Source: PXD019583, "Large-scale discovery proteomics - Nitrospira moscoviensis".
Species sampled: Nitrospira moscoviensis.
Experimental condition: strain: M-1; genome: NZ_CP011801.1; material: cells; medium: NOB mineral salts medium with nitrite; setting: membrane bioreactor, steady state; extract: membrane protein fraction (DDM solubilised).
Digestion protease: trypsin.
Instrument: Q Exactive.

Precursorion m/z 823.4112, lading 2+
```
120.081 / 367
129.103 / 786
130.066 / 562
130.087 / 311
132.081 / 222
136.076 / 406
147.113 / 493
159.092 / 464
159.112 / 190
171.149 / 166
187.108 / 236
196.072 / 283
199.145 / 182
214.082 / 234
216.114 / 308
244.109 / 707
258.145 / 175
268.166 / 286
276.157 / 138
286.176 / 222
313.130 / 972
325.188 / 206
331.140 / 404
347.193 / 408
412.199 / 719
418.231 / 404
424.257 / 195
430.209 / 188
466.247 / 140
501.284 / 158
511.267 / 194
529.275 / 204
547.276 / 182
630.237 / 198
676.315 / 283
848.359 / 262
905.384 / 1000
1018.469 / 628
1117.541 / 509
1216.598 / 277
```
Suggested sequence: GWSVVVIGGDEEAAEK [99%]
Modified residues: none; Calculated mass: 1644.7995 Da; Error: +5.1 ppm; Source protein: precorrin-2 dehydrogenase (NITMOv2_1745, A0A0K2GB39); Species: Nitrospira moscoviensis; Order not fixed by the main ion series: G1-W2, G9-D10
Ions assigned: y1-H2O = 129.10; y1-NH3 = 130.09; y1 = 147.11; W immonium = 159.09; int SV-CO = 159.11; int VV-CO = 171.15; int SV = 187.11; int VV = 199.15; a2 = 216.11; b2 = 244.11; y2-H2O = 258.15; int SVV-H2O = 268.17; y2 = 276.16; int SVV = 286.18; b3-H2O = 313.13; b3 = 331.14; y3 = 347.19; b4-H2O = 412.20; y4 = 418.23; b4 = 430.21; a5 = 501.28; b5-H2O = 511.27; b5 = 529.28; y5 = 547.28; y6 = 676.32; y8 = 848.36; y9 = 905.38; y10 = 1018.47; y11 = 1117.54; y12 = 1216.60